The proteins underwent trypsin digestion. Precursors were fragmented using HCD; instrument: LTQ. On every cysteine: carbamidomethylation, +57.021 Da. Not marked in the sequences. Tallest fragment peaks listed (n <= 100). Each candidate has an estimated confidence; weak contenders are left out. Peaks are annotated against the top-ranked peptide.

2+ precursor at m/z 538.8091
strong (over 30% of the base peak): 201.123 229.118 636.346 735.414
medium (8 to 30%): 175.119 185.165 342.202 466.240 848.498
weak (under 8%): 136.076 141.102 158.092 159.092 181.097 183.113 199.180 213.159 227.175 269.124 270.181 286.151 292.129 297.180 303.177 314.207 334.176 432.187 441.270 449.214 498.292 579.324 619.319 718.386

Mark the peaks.
636.346 is y5; 735.414 is y6; 229.118 is b2; 201.123 is a2; 848.498 is y7; 342.202 is b3; 466.240 is y3; 185.165 is internal LV-CO; 175.119 is y1; 579.324 is y4; 449.214 is y3-NH3; 286.151 is y2-NH3; 292.129 is internal YQ; 213.159 is internal LV; 136.076 is imm. Y; 619.319 is y5-NH3; 270.181 is internal LVG; 303.177 is y2; 718.386 is y6-NH3; 158.092 is y1-NH3; 227.175 is internal LL; 334.176 is internal GIY; 498.292 is b5; 314.207 is a3; 199.180 is internal LL-CO; 441.270 is b4

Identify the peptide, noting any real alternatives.
DLLVGIYQR
Est. probability: 0.99

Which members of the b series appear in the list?
b2, b3, b4 and b5.